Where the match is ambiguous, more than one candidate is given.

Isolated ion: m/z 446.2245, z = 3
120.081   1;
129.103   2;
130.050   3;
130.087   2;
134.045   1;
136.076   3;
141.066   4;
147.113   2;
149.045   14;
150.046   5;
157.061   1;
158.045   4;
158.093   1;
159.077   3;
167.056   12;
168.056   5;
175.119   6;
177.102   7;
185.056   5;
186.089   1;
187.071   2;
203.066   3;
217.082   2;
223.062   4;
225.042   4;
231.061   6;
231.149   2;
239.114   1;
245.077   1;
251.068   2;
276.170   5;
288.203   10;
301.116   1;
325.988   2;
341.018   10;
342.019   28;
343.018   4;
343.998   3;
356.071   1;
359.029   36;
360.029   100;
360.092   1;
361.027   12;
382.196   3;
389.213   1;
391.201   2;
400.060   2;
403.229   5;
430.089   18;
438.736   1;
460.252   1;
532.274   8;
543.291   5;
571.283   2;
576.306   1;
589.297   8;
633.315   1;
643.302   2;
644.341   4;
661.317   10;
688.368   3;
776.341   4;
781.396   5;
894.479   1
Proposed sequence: ADNAAIHTPEAAR
Match probability: 0.90
Other candidates: none found
Precursor mass error: -1.1 ppm; Intensity explained: 9%; Backbone bonds with an ion: 8 of 12; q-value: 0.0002; Protein's organism: Aspergillus oryzae; Observed mass: 1335.652 Da
Annotated peaks:
ion	m/z
y1-NH3	158.093
a2	159.077
y1	175.119
b2	187.071
b3	301.116
y7-H2O(2+)	382.196
y7(2+)	391.201
y8-H2O(2+)	438.736
y5	543.291
y12(2+)	633.315
y6	644.341
y7	781.396
y8	894.479

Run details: Species listed for the study: Lathyrus oleraceus and Aspergillus oryzae RIB40. Experimental condition: material: aqueous extract of colonized pea; time: 7 days; medium: whole yellow pea (solid-state fermentation). The proteins had been digested by trypsin. Acquisition was done on Orbitrap Exploris 480.